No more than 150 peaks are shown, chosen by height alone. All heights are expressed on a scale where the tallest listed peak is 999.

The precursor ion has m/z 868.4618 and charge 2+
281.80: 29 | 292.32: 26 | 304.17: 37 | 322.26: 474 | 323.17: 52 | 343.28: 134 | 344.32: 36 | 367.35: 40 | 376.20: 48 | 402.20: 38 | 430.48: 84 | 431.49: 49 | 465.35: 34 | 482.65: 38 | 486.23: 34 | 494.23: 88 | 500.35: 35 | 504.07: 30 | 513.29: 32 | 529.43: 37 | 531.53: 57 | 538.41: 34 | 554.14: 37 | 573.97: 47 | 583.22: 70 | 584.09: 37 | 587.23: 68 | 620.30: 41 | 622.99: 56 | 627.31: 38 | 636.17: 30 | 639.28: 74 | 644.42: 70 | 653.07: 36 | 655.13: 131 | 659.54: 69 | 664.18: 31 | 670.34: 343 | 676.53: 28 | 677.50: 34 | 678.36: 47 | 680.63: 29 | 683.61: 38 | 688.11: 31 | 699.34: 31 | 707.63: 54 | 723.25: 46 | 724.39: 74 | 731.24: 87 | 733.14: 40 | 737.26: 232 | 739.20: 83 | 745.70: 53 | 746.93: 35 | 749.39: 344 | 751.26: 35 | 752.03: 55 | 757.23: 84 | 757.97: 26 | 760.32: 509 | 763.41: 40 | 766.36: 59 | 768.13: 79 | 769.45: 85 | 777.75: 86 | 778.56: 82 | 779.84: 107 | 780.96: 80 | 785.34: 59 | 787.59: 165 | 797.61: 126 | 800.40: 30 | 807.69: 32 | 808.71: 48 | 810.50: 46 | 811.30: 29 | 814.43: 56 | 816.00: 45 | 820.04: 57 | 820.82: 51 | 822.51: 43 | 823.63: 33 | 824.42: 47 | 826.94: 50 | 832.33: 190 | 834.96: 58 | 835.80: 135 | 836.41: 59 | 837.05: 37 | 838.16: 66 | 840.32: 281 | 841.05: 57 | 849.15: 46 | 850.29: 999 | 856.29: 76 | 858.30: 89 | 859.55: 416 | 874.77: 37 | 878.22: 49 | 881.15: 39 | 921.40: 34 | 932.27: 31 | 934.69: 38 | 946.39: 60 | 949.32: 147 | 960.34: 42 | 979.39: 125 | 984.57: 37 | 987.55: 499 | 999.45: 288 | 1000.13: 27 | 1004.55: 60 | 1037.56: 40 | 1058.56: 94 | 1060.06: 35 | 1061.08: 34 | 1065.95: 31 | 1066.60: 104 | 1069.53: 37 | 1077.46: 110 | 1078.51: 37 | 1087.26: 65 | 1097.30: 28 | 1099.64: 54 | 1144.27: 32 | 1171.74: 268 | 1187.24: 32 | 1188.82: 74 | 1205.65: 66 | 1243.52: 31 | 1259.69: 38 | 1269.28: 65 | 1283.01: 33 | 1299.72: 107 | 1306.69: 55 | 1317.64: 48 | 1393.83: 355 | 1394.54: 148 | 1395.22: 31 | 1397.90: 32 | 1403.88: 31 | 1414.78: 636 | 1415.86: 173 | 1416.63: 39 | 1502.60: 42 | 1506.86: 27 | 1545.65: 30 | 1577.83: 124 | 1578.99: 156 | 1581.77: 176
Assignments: 1414.78: b11; 987.55: b7; 322.26: y2; 859.55: precursor-18(2+); 1393.83: y12; 749.39: y6; 1171.74: b9; 1415.86: b11 isotope; 787.59: b5; 343.28: b1; 1077.46: y9; 1299.72: b10; 1058.56: b8; 769.45: b5-18; 1205.65: y10; 1306.69: y11; 678.36: y5; 304.17: y2-18; 1078.51: y9 isotope; 513.29: b3-18
Assignment: [TMT6plex]-ISTQQAEALQDFR - almost certain, 99%
Calculated monoisotopic mass: 1734.9104 Da | Precursor mass error: -0.8 ppm | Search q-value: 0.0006 | Source protein: DIS3-like exonuclease 1 (Dis3l, Q8C0S1) | Residues: 379-391 | Residues the ladder does not order: A6-E7, F12-R13

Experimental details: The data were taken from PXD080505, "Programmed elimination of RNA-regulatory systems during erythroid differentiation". The study's record names Homo sapiens and Mus musculus. The protease used was trypsin. Note that fragmentation was by CID. Fragments were measured at unit resolution, so match them within 0.5 m/z.